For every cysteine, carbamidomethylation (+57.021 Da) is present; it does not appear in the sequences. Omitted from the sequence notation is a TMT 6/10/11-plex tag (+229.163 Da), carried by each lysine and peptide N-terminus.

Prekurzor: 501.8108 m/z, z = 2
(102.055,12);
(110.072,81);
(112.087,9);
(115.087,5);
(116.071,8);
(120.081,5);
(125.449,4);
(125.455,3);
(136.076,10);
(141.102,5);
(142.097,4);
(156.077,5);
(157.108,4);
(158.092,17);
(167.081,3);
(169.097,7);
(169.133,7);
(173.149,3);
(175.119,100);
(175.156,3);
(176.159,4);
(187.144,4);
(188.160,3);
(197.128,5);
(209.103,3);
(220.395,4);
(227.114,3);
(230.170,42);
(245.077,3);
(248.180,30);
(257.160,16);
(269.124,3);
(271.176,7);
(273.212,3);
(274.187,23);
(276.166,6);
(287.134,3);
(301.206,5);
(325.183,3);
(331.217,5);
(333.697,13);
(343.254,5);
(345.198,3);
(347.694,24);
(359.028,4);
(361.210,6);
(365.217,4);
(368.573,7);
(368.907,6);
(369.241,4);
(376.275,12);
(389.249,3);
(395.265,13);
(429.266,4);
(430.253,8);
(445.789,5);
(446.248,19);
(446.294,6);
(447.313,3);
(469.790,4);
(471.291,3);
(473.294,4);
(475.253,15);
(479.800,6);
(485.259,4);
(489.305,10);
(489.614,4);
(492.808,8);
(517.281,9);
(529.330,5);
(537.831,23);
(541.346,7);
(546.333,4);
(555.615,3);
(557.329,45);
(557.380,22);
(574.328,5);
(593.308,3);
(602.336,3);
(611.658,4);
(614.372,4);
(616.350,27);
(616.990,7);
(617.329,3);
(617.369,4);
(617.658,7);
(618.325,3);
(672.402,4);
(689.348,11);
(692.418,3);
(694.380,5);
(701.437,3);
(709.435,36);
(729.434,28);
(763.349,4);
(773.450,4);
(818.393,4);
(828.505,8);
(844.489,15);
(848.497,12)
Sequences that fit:
1. TDAVLVR, probability 0.98
Molecular formula: C41[13C]4H80N11[15N]O13; Monoisotopic mass: 1001.6072 Da; Order taken from the database: none
Fragment matches:
imm(R-NH3): 112.087
y1-H2O: 157.108
y1-NH3: 158.092
y1: 175.119
intact tag: 230.170
y2-NH3: 257.160
y2: 274.187
b1: 331.217
b2: 446.248
precursor-H2O^2+: 492.808
b3: 517.281
y5: 557.380
b4: 616.350
y6: 672.402
a5: 701.437
b5: 729.434
b6: 828.505
Looks chimeric with: AAGQHVPAPVLGR/3 at m/z 501.30, with b3 429.266, y5 541.346, b5 694.380, y7 709.435

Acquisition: This one is from Oceanidesulfovibrio marinus. The sample: run type: fraction series; strain: CS1; material: cells. The digest was prepared with trypsin. Peptides were fragmented with HCD and the spectra were recorded on Q Exactive Plus.